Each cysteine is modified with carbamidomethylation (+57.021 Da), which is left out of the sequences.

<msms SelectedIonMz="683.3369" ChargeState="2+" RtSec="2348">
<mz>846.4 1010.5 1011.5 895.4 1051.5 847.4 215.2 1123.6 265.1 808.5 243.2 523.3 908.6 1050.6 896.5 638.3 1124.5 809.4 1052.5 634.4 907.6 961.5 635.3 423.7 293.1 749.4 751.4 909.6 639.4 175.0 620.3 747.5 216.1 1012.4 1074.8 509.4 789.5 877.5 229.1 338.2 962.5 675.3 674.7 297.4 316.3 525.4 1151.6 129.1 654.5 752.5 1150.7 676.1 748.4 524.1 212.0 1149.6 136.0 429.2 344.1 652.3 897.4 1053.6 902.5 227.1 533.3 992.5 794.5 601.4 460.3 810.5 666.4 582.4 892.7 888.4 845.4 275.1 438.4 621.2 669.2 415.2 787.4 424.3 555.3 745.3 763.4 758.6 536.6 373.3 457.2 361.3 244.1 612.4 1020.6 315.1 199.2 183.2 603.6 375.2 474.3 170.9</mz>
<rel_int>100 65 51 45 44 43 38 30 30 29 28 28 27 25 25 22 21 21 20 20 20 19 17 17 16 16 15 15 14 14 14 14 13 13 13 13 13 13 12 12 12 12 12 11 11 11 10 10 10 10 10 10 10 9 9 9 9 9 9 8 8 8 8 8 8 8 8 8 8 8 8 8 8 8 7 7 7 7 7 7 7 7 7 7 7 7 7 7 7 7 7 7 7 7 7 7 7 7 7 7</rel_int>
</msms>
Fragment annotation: 136.0 = Y immonium, 175.0 = y1, 215.2 = a2, 243.2 = b2, 338.2 = y2 or b3-H2O, 523.3 = y4, 524.1 = y4 isotope, 620.3 = y5-H2O, 638.3 = y5, 751.4 = y6, 808.5 = y7, 895.4 = y8, 1010.5 = y9, 1011.5 = y9 isotope, 1123.6 = y10, 1124.5 = y10 isotope
Best match: ELIDSGIDANYR - high
Chemical formula: C58H92N16O22 | Monoisotopic mass: 1364.6572 Da | Error: +1.5 ppm | Cleavages seen: 8 of 11 | Measured neutral mass: 1364.659 Da | Residues whose order the peaks leave open: E1-L2, A9-Y11

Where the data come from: organism=Arabidopsis thaliana. The study asks how CLE45 peptide signalling through the receptor kinase BAM3 regulates its downstream effector MAKR5 in Arabidopsis vascular development. MAKR5-GFP was immunoprecipitated from wild-type or bam3-2 backgrounds after mock or CLE45 treatment in three experiments (roots, seedlings, VISUAL-assay cotyledons). Interactors and MAKR5 phosphorylation were analysed by LC-MS/MS. The sample: treatment: CLE45 peptide; material: roots; dose: 20 nM; time: 3 h treatment; extract: anti-GFP immunoprecipitate, gel lane 15-250 kDa. The enzyme used for digestion was trypsin. Spectrometer: Orbitrap Fusion. Fragment tolerance: 0.5 m/z.